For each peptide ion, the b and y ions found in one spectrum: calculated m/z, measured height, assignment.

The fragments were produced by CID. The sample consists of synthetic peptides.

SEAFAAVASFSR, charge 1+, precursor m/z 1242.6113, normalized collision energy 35
> 409.219 0.01 = y3
> 496.251 0.03 = y4
> 506.225 0.02 = b5
> 567.289 0.04 = y5
> 577.262 0.04 = b6
> 666.357 0.02 = y6
> 676.330 0.04 = b7
> 737.394 0.04 = y7
> 747.367 0.03 = b8
> 808.431 0.04 = y8
> 955.500 0.05 = y9
> 1026.537 1.00 = y10
> 1155.579 0.02 = y11

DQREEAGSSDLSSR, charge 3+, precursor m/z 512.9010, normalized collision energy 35
> 244.093 0.04 = b2
> 262.151 0.21 = y2
> 329.643 0.12 = b5^2+
> 332.667 0.12 = y6^2+
> 349.183 1.00 = y3
> 365.162 0.33 = b6^2+
> 376.183 0.12 = y7^2+
> 393.672 0.29 = b7^2+
> 400.194 0.08 = b3
> 404.693 0.12 = y8^2+
> 437.188 0.62 = b8^2+
> 440.212 0.12 = y9^2+
> 462.267 0.88 = y4
> 480.704 0.46 = b9^2+
> 529.237 0.38 = b4
> 538.218 0.79 = b10^2+
> 577.294 0.88 = y5
> 594.760 0.75 = b11^2+
> 638.276 0.38 = b12^2+
> 647.305 0.12 = y12^2+
> 658.279 0.25 = b5
> 664.326 0.54 = y6
> 729.316 0.33 = b6
> 751.358 0.17 = y7
> 786.338 0.17 = b7
> 808.380 0.17 = y8
> 873.370 0.08 = b8

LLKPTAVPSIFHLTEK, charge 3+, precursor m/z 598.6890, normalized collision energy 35
> 227.175 0.04 = b2
> 314.177 0.03 = y5^2+
> 355.270 0.03 = b3
> 362.242 0.03 = b7^2+
> 377.203 0.06 = y3
> 387.711 0.07 = y6^2+
> 444.253 0.04 = y7^2+
> 454.284 0.03 = b9^2+
> 490.287 0.07 = y4
> 536.295 0.75 = y9^2+
> 585.830 0.03 = y10^2+
> 621.348 0.03 = y11^2+
> 624.408 0.15 = b6
> 627.346 0.13 = y5
> 652.890 0.04 = b12^2+
> 671.872 0.03 = y12^2+
> 709.432 0.07 = b13^2+
> 720.398 1.00 = y13^2+
> 723.476 0.55 = b7
> 759.956 0.03 = b14^2+
> 774.414 0.28 = y6
> 784.446 0.55 = y14^2+
> 824.477 0.06 = b15^2+
> 840.988 0.03 = y15^2+
> 887.499 0.07 = y7
> 907.561 0.04 = b9
> 974.531 0.08 = y8
> 1020.645 0.03 = b10
> 1071.583 0.55 = y9
> 1170.652 0.01 = y10

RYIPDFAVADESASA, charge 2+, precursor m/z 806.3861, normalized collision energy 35
> 320.172 0.05 = b2
> 335.156 0.03 = y4
> 432.224 0.02 = b7^2+
> 433.256 0.64 = b3
> 464.199 0.05 = y5
> 481.758 0.04 = b8^2+
> 517.277 0.03 = b9^2+
> 530.309 0.05 = b4
> 574.790 0.05 = b10^2+
> 579.226 0.11 = y6
> 639.312 0.20 = b11^2+
> 645.336 0.12 = b5
> 650.263 0.44 = y7
> 682.828 0.20 = b12^2+
> 718.346 0.28 = b13^2+
> 749.331 0.29 = y8
> 761.862 0.86 = b14^2+
> 792.404 0.19 = b6
> 820.368 0.07 = y9
> 863.441 0.36 = b7
> 962.509 1.00 = b8
> 967.437 0.08 = y10
> 1033.547 0.42 = b9
> 1082.464 0.01 = y11
> 1148.573 0.16 = b10
> 1179.516 0.67 = y12
> 1277.616 0.21 = b11
> 1292.600 0.02 = y13
> 1364.648 0.10 = b12
> 1435.685 0.11 = b13

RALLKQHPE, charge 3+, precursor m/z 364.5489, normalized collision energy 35
> 227.660 0.02 = b4^2+
> 245.113 0.44 = y2
> 319.666 0.04 = y5^2+
> 341.230 0.05 = b3
> 355.737 0.11 = b6^2+
> 382.172 0.01 = y3
> 424.267 1.00 = b7^2+
> 432.751 0.01 = y7^2+
> 454.314 0.13 = b4
> 468.269 0.01 = y8^2+
> 472.793 0.02 = b8^2+
> 510.231 0.04 = y4
> 582.409 0.02 = b5
> 638.326 0.02 = y5

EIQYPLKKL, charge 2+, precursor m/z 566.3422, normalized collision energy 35
> 243.134 0.16 = b2
> 260.197 0.29 = y2
> 299.718 0.02 = y5^2+
> 371.193 0.37 = b3
> 381.250 0.02 = y6^2+
> 388.292 0.15 = y3
> 436.747 0.62 = b7^2+
> 445.279 0.38 = y7^2+
> 501.376 0.96 = y4
> 501.821 0.58 = y8^2+
> 534.256 0.35 = b4
> 598.429 1.00 = y5
> 631.309 0.10 = b5
> 744.393 0.09 = b6
> 761.492 0.70 = y6
> 872.488 0.30 = b7
> 889.551 0.30 = y7
> 1000.583 0.12 = b8
> 1002.635 0.03 = y8

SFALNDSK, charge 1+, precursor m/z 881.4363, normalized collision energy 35
> 306.145 0.39 = b3
> 349.172 0.29 = y3
> 419.229 0.16 = b4
> 463.215 0.71 = y4
> 533.272 0.08 = b5
> 576.299 0.78 = y5
> 647.336 1.00 = y6
> 648.299 0.46 = b6
> 735.331 0.20 = b7
> 794.404 0.07 = y7

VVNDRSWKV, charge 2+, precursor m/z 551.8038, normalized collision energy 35
> 199.144 0.13 = b2
> 246.181 0.10 = y2
> 313.187 0.03 = b3
> 336.177 0.06 = b6^2+
> 338.200 0.01 = y5^2+
> 395.714 0.04 = y6^2+
> 428.214 0.09 = b4
> 429.217 0.02 = b7^2+
> 432.261 0.04 = y3
> 452.735 0.31 = y7^2+
> 493.264 0.24 = b8^2+
> 502.270 1.00 = y8^2+
> 519.293 0.07 = y4
> 584.315 0.06 = b5
> 671.347 0.08 = b6
> 675.394 0.19 = y5
> 790.421 0.06 = y6
> 857.426 0.70 = b7
> 904.464 0.33 = y7
> 985.521 0.03 = b8
> 1003.532 0.02 = y8

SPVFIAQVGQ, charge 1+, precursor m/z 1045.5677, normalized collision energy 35
> 431.225 0.06 = y4
> 502.262 0.05 = y5
> 544.313 0.11 = b5
> 615.346 0.15 = y6
> 743.409 0.30 = b7
> 762.414 0.05 = y7
> 842.477 1.00 = b8
> 899.499 0.22 = b9

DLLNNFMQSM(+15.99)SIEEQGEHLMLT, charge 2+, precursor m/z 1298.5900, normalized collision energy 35
> 456.245 0.01 = b4
> 570.288 0.08 = b5
> 614.333 0.07 = y5
> 717.357 0.18 = b6
> 743.376 0.03 = y6
> 767.350 0.01 = y13^2+
> 800.397 0.24 = y7
> 810.866 0.01 = y14^2+
> 848.397 0.12 = b7
> 928.456 0.12 = y8
> 940.415 0.03 = y16^2+
> 976.456 0.17 = b8
> 1013.950 0.01 = y17^2+
> 1057.498 0.36 = y9
> 1060.457 0.11 = b18^2+
> 1063.488 0.12 = b9
> 1070.971 0.09 = y18^2+
> 1116.999 0.33 = b19^2+
> 1127.993 0.23 = y19^2+
> 1182.519 0.73 = b20^2+
> 1184.535 0.30 = y20^2+
> 1186.541 0.95 = y10
> 1210.523 0.19 = b10
> 1239.061 1.00 = b21^2+
> 1241.077 0.14 = y21^2+
> 1386.657 0.49 = y12
> 1410.639 0.19 = b12
> 1533.692 0.19 = y13
> 1539.682 0.17 = b13
> 1620.724 0.60 = y14
> 1668.724 0.13 = b14
> 1748.783 0.22 = y15
> 1796.783 0.15 = b15
> 1853.804 0.02 = b16
> 1879.823 0.24 = y16
> 1982.847 0.02 = b17

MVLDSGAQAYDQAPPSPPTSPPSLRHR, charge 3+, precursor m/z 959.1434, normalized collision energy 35
> 344.200 0.02 = b3
> 431.754 0.09 = y7^2+
> 459.227 0.03 = b4
> 475.270 0.02 = y8^2+
> 525.794 0.01 = y9^2+
> 546.259 0.02 = b5
> 574.320 0.03 = y10^2+
> 622.847 0.31 = y11^2+
> 666.363 0.04 = y12^2+
> 674.318 0.02 = b7
> 714.889 0.11 = y13^2+
> 763.415 1.00 = y14^2+
> 765.448 0.01 = y6
> 798.934 0.12 = y15^2+
> 802.376 0.03 = b8
> 862.963 0.44 = y16^2+
> 873.413 0.05 = b9
> 920.477 0.15 = y17^2+
> 949.533 0.05 = y8
> 1002.008 0.22 = y18^2+
> 1036.477 0.02 = b10
> 1037.527 0.24 = y19^2+
> 1101.556 0.20 = y20^2+
> 1137.075 0.07 = y21^2+
> 1151.504 0.08 = b11
> 1165.585 0.40 = y22^2+
> 1209.101 0.47 = y23^2+
> 1266.615 0.54 = y24^2+
> 1279.562 0.02 = b12
> 1282.626 0.01 = b25^2+
> 1323.157 0.76 = y25^2+
> 1350.599 0.17 = b13
> 1372.691 0.05 = y26^2+
> 1631.737 0.03 = b16

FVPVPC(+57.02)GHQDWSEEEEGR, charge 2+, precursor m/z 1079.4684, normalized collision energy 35
> 835.343 0.03 = y7
> 858.339 1.00 = y14^2+
> 1021.422 0.09 = y8
> 1022.488 0.09 = b9
> 1136.449 0.03 = y9
> 1137.515 0.06 = b10
> 1264.508 0.03 = y10
> 1715.671 0.06 = y14